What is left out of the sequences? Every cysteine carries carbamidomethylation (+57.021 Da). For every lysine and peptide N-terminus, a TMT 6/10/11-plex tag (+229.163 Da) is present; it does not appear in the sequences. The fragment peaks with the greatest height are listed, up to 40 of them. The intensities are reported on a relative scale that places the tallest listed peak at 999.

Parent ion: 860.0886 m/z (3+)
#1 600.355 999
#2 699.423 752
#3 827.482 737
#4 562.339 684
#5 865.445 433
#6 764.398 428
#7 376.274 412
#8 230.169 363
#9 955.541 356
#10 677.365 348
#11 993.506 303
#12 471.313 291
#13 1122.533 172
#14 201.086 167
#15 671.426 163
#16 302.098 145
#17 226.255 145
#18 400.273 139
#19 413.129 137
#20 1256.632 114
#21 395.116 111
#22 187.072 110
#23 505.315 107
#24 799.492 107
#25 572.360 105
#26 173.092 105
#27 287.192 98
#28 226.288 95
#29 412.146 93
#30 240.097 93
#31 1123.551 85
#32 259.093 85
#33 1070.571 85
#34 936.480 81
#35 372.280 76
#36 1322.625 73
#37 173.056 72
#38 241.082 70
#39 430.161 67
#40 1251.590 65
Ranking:
* GLAEVQQDGEAEEGATSDGEK (99%)
Formula: C100[13C]8H174N26[15N]2O44; Monoisotopic mass: 2577.2448 Da; Precursor mass error: -0.3 ppm; Matched intensity: 90%; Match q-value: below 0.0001; Protein's organism: Homo sapiens; Order not shown by the fragments: G9-E10
Peaks accounted for:
#1 600.355 999 <b4>
#2 699.423 752 <b5>
#3 827.482 737 <b6>
#4 562.339 684 <y3>
#5 865.445 433 <y6>
#6 764.398 428 <y5>
#7 376.274 412 <y1>
#8 230.169 363 <tag ion>
#9 955.541 356 <b7>
#10 677.365 348 <y4>
#11 993.506 303 <y8>
#12 471.313 291 <b3>
#13 1122.533 172 <y9>
#14 201.086 167 <int. AE>
#15 671.426 163 <a5>
#16 302.098 145 <int. DGE>
#17 226.255 145 <?>
#18 400.273 139 <b2>
#19 413.129 137 <?>
#20 1256.632 114 <b10>
#21 395.116 111 <?>
#22 187.072 110 <int. GE>
#23 505.315 107 <y2>
#24 799.492 107 <?>
#25 572.360 105 <a4>
#26 173.092 105 <int. AT>
#27 287.192 98 <b1>
#28 226.288 95 <?>
#29 412.146 93 <?>
#30 240.097 93 <?>
#31 1123.551 85 <?>
#32 259.093 85 <int. EE>
#33 1070.571 85 <b8>
#34 936.480 81 <y7>
#35 372.280 76 <a2>
#36 1322.625 73 <y11>
#37 173.056 72 <int. DG>
#38 241.082 70 <int. EE-H2O>
#39 430.161 67 <?>
#40 1251.590 65 <y10>

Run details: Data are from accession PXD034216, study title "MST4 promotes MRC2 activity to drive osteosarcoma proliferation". Derived from Homo sapiens. The sample: strain: SaOS-2; material: osteosarcoma cells; tmt mix: MST4 overexpression and empty vector control, three replicates each. enzyme=trypsin. Instrument used: Orbitrap Fusion. Fragmentation used: HCD.